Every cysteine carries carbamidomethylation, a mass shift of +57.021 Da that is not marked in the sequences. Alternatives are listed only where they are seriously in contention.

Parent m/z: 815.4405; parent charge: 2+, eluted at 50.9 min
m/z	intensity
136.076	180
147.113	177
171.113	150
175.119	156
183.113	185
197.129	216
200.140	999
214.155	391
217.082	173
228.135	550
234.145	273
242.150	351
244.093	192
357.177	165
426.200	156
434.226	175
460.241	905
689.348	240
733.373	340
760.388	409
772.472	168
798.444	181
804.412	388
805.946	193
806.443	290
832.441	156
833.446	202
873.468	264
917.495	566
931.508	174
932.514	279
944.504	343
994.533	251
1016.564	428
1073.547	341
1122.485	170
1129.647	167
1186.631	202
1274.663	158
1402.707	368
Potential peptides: {"LGSDQLVLAGLESEAK": "99%"}
Elemental formula: C70H120N18O26
Calculated mass: 1628.8621 Da
Precursor mass error: +2.7 ppm
Intensity explained: 33%
Neutral mass: 1628.866 Da
Residues the ladder does not order: L1-G2, S3-Q5, G10-E12, S13-A15
Fragment assignments:
200.140: y2-H2O
917.495: y9
1016.564: y10
804.412: y8
242.150: internal-LAG
733.373: y7
147.113: y1
434.226: y4
1129.647: y11
357.177: internal-DQL
171.113: b2
Looks chimeric with: NISELEALANAEVEK (2+, m/z 815.42): b2 228.135, y6 689.348, y7 760.388, y8 873.468, y9 944.504, y10 1073.547, y11 1186.631, y13 1402.707

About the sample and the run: Sample from Arabidopsis thaliana. Conditions of this sample: material: whole seedlings; time: 11 days old. Proteins were digested with trypsin. For these measurements the instrument was Orbitrap Fusion Lumos and fragmentation was done by HCD.